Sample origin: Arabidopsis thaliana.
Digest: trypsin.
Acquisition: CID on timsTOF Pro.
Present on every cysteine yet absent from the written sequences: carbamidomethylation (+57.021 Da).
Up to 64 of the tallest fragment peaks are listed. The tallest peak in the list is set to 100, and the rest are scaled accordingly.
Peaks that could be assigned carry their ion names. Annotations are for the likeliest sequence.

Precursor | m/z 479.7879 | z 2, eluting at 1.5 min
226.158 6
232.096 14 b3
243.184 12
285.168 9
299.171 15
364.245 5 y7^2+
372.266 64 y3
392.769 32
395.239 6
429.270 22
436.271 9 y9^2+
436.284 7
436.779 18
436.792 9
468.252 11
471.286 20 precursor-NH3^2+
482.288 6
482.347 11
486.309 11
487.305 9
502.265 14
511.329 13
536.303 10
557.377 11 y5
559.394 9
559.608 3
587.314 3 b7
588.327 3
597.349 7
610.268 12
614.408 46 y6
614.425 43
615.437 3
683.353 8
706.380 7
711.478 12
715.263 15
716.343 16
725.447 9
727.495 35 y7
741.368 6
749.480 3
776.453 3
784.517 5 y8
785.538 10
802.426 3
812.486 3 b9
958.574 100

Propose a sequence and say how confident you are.
1. SSGIGGKPKK: confident, 99%

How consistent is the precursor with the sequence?
Theory gives m/z 479.7876; the error is then +0.5 ppm.

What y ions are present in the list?
y3, y5, y6, y7, y8 and y9.

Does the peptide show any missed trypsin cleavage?
1: after K9.